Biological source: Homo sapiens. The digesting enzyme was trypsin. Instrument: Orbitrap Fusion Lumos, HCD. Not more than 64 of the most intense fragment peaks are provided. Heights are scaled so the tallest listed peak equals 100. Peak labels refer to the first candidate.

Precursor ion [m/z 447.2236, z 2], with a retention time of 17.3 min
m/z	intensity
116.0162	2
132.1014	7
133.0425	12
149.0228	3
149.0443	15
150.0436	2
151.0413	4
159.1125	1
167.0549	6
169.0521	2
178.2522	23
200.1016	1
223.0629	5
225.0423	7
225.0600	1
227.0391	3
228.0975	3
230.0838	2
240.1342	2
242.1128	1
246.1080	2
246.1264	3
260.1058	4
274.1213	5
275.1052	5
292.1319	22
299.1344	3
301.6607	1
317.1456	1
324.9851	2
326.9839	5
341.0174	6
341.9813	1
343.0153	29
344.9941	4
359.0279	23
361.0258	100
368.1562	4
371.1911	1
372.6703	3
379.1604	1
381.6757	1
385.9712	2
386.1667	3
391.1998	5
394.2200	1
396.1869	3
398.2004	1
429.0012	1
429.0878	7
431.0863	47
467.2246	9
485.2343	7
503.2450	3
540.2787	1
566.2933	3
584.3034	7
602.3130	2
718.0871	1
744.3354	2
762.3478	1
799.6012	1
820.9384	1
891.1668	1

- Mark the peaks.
  132.1014 (y1); 292.1319 (y2); 391.1998 (y3); 246.1080 (b3); 317.1456 (b4); 503.2450 (b6); 602.3130 (b7); 762.3478 (b8); 274.1213 (y2-H2O); 228.0975 (b3-H2O); 299.1344 (b4-H2O); 386.1667 (b5-H2O); 485.2343 (b6-H2O); 584.3034 (b7-H2O); 744.3354 (b8-H2O); 133.0425 (immonium C(cam))

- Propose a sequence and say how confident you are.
  #1 SGTASVVC(cam)L (near certain)

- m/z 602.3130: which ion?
  The ion observed at m/z 602.3130 is b7. It represents the first 7 residues (SGTASVV), charge 1+.